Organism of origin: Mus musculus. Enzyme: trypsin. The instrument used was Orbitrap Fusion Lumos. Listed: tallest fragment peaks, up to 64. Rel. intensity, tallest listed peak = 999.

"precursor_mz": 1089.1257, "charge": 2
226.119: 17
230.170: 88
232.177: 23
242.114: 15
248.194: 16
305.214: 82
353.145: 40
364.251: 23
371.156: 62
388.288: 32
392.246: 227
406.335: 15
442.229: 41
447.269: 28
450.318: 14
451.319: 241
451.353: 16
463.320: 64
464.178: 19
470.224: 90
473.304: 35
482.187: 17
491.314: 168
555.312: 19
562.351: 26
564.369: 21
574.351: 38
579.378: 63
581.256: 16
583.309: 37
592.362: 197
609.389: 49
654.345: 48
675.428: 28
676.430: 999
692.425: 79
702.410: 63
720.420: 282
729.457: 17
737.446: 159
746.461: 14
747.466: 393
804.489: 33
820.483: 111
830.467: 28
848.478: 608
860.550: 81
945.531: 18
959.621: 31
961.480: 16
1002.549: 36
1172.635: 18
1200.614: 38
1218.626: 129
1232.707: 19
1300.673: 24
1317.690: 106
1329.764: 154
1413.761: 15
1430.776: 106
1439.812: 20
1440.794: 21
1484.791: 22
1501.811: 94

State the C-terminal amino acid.
K (lysine).

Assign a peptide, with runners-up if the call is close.
[TMTpro]-SVTQQPGSEVIAPQK[TMTpro]
Est. probability: 0.99

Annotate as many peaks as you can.
ion	m/z
y3	676.430
b5	848.478
y4	747.466
b4	720.420
y1	451.319
b1	392.246
b3	592.362
b2	491.314
y10	1329.764
b9	1218.626
a5	820.483
b11	1430.776
b10	1317.690
b12	1501.811
int(PGSEV)	470.224
tag ion	305.214
y5	860.550
a4	692.425
a2	463.320
y2	579.378
b4-H2O	702.410
int(PGSE)	371.156
b9-H2O	1200.614
b3-H2O	574.351
int(PGSEVI)	583.309
b7	1002.549
b2-H2O	473.304
y6	959.621
b5-H2O	830.467
y2-NH3	562.351
b10-NH3	1300.673
a1	364.251
b12-NH3	1484.791
y11-NH3	1440.794
a3	564.369
y11-H2O	1439.812
y9	1232.707
b6	945.531
int(QP)	226.119
y4-H2O	729.457
int(PGS)	242.114
b11-NH3	1413.761

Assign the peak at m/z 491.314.
It is b2 at m/z 491.314: the first 2 residues (SV), charge 1+.

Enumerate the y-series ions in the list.
y1, y2, y3, y4, y5, y6, y9 and y10.